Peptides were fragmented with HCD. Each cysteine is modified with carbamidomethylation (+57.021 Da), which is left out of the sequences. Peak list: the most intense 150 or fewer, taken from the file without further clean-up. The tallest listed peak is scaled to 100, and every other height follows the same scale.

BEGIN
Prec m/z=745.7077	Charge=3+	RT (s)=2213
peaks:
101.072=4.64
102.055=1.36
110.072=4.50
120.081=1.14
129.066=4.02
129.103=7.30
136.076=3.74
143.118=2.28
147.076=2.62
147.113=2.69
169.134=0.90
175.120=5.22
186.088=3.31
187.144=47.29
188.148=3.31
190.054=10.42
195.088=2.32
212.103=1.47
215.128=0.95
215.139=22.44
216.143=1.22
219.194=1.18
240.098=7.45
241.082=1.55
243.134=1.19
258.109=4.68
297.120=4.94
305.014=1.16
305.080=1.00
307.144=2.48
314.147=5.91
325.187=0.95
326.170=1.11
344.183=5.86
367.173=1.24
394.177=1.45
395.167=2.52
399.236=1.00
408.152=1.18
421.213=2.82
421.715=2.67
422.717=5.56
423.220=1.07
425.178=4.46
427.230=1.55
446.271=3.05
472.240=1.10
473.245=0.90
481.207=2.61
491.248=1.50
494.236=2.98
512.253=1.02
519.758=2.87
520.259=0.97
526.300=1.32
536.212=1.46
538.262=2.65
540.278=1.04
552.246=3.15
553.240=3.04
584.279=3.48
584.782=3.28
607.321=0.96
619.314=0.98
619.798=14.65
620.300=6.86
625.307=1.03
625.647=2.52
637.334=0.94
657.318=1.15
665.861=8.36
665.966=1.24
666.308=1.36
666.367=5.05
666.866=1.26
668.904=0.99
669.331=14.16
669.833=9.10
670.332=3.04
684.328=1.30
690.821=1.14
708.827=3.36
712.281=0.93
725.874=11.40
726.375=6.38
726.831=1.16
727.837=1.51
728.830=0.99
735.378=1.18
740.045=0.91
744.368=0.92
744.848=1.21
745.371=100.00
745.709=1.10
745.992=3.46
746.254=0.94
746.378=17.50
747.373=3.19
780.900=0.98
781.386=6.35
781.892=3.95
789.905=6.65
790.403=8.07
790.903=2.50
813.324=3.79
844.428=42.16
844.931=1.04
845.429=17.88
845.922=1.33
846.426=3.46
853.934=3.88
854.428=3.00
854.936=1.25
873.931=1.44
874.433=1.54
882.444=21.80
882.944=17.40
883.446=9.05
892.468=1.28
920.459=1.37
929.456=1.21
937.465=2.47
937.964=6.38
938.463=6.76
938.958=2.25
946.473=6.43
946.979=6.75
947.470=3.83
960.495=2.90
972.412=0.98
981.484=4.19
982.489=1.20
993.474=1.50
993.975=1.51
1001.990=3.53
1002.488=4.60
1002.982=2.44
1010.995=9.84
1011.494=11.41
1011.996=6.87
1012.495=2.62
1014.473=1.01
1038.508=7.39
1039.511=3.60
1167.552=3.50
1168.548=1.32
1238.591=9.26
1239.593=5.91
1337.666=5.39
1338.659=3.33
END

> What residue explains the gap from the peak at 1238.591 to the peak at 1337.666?
The residue mass of valine (V) is 99.068, which matches the gap of 99.075.

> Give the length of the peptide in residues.
The peptide is 22 residues long.

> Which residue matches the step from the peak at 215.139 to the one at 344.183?
Subtraction gives 129.044, which matches the residue mass of glutamate (E) (129.043).

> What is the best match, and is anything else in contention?
TLEQGQQLVAEGHPGASQASAR
Confidence: 0.99

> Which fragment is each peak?
a2 at 187.144, y9 at 844.428, b2 at 215.139, y18²⁺ at 882.444, y9 M+1 at 845.429, y18²⁺ M+1 at 882.944, y13²⁺ at 619.798, y14²⁺ at 669.331, y20²⁺ M+1 at 1011.494, y15²⁺ at 725.874, y20²⁺ at 1010.995, y13 at 1238.591, y14²⁺ M+1 at 669.833, y18²⁺ M+2 at 883.446, y16²⁺ M+1 at 790.403, internal EQ-H2O at 240.098, y11 at 1038.508, y20²⁺ M+2 at 1011.996, y13²⁺ M+1 at 620.300, y19-NH3²⁺ M+1 at 938.463, y19²⁺ M+1 at 946.979, y16²⁺ at 789.905, y19²⁺ at 946.473, y15²⁺ M+1 at 726.375, y19-NH3²⁺ at 937.964, y16-NH3²⁺ at 781.386, y13 M+1 at 1239.593, internal QGQ at 314.147, b3 at 344.183, y9²⁺ at 422.717, y14 at 1337.666, y1 at 175.120, internal EQ at 258.109, imm(Q) at 101.072, y20-H2O²⁺ M+1 at 1002.488, imm(H) at 110.072, y10 at 981.484, internal GA at 129.066, y16-NH3²⁺ M+1 at 781.892, y17²⁺ at 853.934, y11 M+1 at 1039.511, y20-H2O²⁺ at 1001.990, y12 at 1167.552, y12²⁺ at 584.279, y9 M+2 at 846.426, y14 M+1 at 1338.659, internal QG at 186.088, a2 M+1 at 188.148, y12²⁺ M+1 at 584.782, y14²⁺ M+2 at 670.332, y17²⁺ M+1 at 854.428, y11²⁺ at 519.758, y20²⁺ M+3 at 1012.495, internal AEGH at 395.167, y16²⁺ M+2 at 790.903, y19-H2O²⁺ at 937.465, y20-H2O²⁺ M+2 at 1002.982, internal GH at 195.088, y19-NH3²⁺ M+2 at 938.958, internal GQQL at 427.230, y18-NH3²⁺ M+1 at 874.433, y10²⁺ at 491.248, y18-NH3²⁺ at 873.931, imm(E) at 102.055, y12 M+1 at 1168.548, y17²⁺ M+2 at 854.936, b2 M+1 at 216.143, y10 M+1 at 982.489, internal LE at 243.134, b6 at 657.318, b3-H2O at 326.170, b4 at 472.240, parent³⁺ at 745.709, y9²⁺ M+1 at 423.220, y6 at 619.314, y16-H2O²⁺ at 780.900, y11²⁺ M+1 at 520.259

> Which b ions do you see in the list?
b2, b3, b4 and b6.

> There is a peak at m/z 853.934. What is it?
The ion y17²⁺ accounts for m/z 853.934: the last 17 residues (QQLVAEGHPGASQASAR), charge 2+.

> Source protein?
Spectrin beta chain, non-erythrocytic 2 (SPTBN2, O15020), residues 700 to 721.